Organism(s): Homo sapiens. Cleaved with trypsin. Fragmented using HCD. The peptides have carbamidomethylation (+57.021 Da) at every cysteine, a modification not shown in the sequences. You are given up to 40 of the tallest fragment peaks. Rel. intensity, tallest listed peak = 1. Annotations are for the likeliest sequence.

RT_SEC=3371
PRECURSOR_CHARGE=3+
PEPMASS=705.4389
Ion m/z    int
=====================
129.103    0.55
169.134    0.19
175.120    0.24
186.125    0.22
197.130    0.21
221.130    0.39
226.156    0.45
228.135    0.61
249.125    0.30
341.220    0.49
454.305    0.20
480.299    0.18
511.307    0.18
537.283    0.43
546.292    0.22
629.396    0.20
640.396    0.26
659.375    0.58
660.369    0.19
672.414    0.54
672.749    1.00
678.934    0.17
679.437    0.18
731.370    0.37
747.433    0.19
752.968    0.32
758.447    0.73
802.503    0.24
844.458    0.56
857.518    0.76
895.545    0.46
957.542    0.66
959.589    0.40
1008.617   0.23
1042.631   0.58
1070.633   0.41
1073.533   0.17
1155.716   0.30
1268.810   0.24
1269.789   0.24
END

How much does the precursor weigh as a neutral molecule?
Applying (m/z − 1.00728) × 3 yields 2113.295 Da.

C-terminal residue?
R = arginine.

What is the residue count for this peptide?
The peptide has 18 residues.

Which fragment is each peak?
y1 +R	175.120
y4 +ELE	546.292
y5 +L	659.375
y6 +V	758.447
y7 +V	857.518
y9 +GK	1042.631
y10 +I	1155.716
y11 +L	1268.810
y13^2 +HV	752.968
y14^2 +V	802.503
y15^2 +W	895.545
y17^3 +PK	672.414
b2 +VP	197.130
b4 +KW	511.307
b6 +VH	747.433
b8 +VL	959.589
b8^2	480.299
b11^2 +IGK	629.396
b12^2 +V	678.934
a2	169.134
internal GK	186.125
internal PK	226.156
y17^3 M+1	672.749
b12^2 M+1	679.437

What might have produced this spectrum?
{"VPKWVHVLIGKVVLELER": "99%"}